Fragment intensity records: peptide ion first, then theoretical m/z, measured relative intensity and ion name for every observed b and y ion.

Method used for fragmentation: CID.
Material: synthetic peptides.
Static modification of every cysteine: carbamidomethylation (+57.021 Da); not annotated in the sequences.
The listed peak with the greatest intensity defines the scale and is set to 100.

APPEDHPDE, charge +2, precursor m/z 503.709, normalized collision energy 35
(148.060, 2) <y1>
(169.097, 13) <b2>
(360.140, 11) <y3>
(372.669, 2) <b7²⁺>
(395.193, 3) <b4>
(419.664, 47) <y7²⁺>
(430.183, 20) <b8²⁺>
(468.191, 26) <y8²⁺>
(497.199, 13) <y4>
(612.226, 3) <y5>
(647.278, 12) <b6>
(741.269, 1) <y6>
(838.321, 100) <y7>
(859.358, 5) <b8>

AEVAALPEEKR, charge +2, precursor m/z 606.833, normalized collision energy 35
(201.087, 6) <b2>
(300.155, 9) <b3>
(303.214, 9) <y2>
(329.680, 4) <y5²⁺>
(371.193, 6) <b4>
(386.222, 2) <y6²⁺>
(421.740, 3) <y7²⁺>
(432.257, 3) <y3>
(442.230, 11) <b5>
(457.259, 12) <y8²⁺>
(506.793, 37) <y9²⁺>
(555.314, 17) <b6>
(561.299, 2) <y4>
(571.314, 2) <y10²⁺>
(658.352, 100) <y5>
(771.436, 35) <y6>
(781.409, 1) <b8>
(842.473, 25) <y7>
(910.452, 4) <b9>
(913.510, 19) <y8>
(1012.579, 5) <y9>

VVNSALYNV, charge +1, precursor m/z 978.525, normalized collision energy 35
(395.193, 5) <y3>
(471.256, 12) <b5>
(508.277, 15) <y4>
(579.314, 1) <y5>
(584.340, 49) <b6>
(666.346, 35) <y6>
(747.404, 85) <b7>
(780.389, 19) <y7>
(861.446, 100) <b8>
(879.457, 2) <y8>

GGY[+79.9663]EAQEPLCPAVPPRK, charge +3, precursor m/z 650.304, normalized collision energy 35
(200.637, 1) <y3²⁺>
(249.163, 3) <y4²⁺>
(298.698, 1) <y5²⁺>
(303.214, 2) <y2>
(334.216, 2) <y6²⁺>
(358.080, 8) <b3>
(382.742, 9) <y7²⁺>
(400.267, 2) <y3>
(462.758, 8) <y8²⁺>
(487.122, 8) <b4>
(497.319, 34) <y4>
(519.300, 6) <y9²⁺>
(558.160, 12) <b5>
(567.826, 40) <y10²⁺>
(596.388, 9) <y5>
(632.348, 100) <y11²⁺>
(667.425, 3) <y6>
(686.218, 7) <b6>
(696.377, 10) <y12²⁺>
(731.895, 16) <y13²⁺>
(764.478, 19) <y7>
(796.417, 16) <y14²⁺>
(815.261, 18) <b7>
(901.900, 5) <b16²⁺>
(912.313, 3) <b8>
(917.932, 7) <y15²⁺>
(924.508, 4) <y8>
(1025.398, 7) <b9>
(1037.592, 2) <y9>
(1134.645, 3) <y10>
(1185.428, 4) <b10>
(1353.518, 1) <b12>
(1452.587, 2) <b13>

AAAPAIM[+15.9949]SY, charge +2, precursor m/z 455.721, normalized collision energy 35
(143.081, 5) <b2>
(182.081, 66) <y1>
(214.119, 20) <b3>
(269.113, 17) <y2>
(311.171, 3) <b4>
(382.208, 14) <b5>
(416.149, 70) <y3>
(495.293, 100) <b6>
(529.233, 18) <y4>
(600.270, 5) <y5>
(642.328, 21) <b7>
(697.323, 70) <y6>
(729.360, 22) <b8>
(768.360, 5) <y7>